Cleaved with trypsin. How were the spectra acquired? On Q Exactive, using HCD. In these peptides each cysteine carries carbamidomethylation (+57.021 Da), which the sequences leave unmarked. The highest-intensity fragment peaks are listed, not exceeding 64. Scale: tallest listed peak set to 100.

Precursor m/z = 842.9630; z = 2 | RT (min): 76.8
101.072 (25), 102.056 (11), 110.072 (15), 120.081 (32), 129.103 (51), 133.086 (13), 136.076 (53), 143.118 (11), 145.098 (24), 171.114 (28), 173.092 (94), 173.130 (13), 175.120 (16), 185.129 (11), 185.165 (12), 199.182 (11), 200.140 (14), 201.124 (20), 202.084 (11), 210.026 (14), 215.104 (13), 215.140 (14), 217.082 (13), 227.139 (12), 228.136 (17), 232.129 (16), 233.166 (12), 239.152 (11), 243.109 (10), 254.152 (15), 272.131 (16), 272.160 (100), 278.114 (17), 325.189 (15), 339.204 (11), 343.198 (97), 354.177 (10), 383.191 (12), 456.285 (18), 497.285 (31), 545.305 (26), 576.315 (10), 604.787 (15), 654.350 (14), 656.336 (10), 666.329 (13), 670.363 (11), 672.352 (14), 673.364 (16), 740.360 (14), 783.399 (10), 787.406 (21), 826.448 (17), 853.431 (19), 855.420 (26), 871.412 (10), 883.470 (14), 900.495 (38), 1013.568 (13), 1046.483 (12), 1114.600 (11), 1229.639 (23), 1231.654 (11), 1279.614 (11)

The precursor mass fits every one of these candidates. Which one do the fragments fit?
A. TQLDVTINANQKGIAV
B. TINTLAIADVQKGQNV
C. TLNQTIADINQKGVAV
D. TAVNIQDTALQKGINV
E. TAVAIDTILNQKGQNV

E
Count of matched b and y ions: 1 for A, 4 for B, 1 for C, 3 for D and 12 for E.

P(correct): 0.99
Explained peaks: 101.072 = immonium Q, 143.118 = int(AV-CO), 145.098 = a2, 171.114 = int(AV), 173.092 = b2, 185.129 = int(AI), 200.140 = int(LN-CO), 215.104 = y2-NH3, 215.140 = int(TI), 217.082 = int(DT), 228.136 = int(LN), 232.129 = y2, 243.109 = int(NQ), 254.152 = b3-H2O, 272.160 = b3, 325.189 = b4-H2O, 343.198 = b4, 456.285 = b5, 545.305 = y5, 654.350 = b7-H2O, 656.336 = y6-NH3, 672.352 = b7, 673.364 = y6, 787.406 = y7, 883.470 = y8-NH3, 900.495 = y8, 1013.568 = y9, 1229.639 = y11